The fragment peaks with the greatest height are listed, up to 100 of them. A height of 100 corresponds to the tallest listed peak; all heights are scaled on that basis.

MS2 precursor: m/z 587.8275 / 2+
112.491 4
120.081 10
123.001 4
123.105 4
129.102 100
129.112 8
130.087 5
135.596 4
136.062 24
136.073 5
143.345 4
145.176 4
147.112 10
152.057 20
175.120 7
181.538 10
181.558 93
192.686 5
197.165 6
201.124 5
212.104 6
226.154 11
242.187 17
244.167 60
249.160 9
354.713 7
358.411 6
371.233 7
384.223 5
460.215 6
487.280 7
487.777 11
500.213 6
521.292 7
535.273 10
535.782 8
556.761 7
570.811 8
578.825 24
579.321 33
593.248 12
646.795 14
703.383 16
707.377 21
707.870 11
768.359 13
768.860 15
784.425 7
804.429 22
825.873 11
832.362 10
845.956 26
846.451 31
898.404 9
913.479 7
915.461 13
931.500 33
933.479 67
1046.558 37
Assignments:
- imm. F, 120.081
- y1-H2O, 129.102
- y1-NH3, 130.087
- y1, 147.112
- y2-H2O, 226.154
- b2, 242.187
- y2, 244.167
- b3, 371.233
- prec-H2O²⁺, 578.825
- prec-NH3²⁺, 579.321
- y6, 703.383
- b7, 784.425
- y7, 804.429
- b8-H2O, 913.479
- y8-H2O, 915.461
- b8, 931.500
- y8, 933.479
- y9, 1046.558
Sequences that fit:
#1 KLETPNTFPK (very high, 99%)
Modified residues: none | Formula: C54H87N13O16 | Calculated monoisotopic mass: 1173.6394 Da | Precursor mass error: +0.9 ppm | Intensity explained: 50% | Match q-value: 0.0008 | Protein match: Nucleolar and coiled-body phosphoprotein 1 (Nolc1, E9Q5C9) | Taxon: Mus musculus | Specificity: one end was not made by the enzyme | Order taken from the database: P5-T7

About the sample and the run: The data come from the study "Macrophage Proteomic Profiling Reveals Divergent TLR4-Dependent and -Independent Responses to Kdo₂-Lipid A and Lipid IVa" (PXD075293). organism=Mus musculus. Conditions of this sample: strain: immortalized bone-marrow-derived macrophages (iBMDM); material: cells; genotype: wild type; treatment: Pam3CSK4 priming then transfected Kdo2-lipid A (double stimulation); time: 6 h priming then 24 h transfection. The proteins had been digested by trypsin. For these measurements the instrument was LTQ Orbitrap Elite and fragmentation was done by HCD.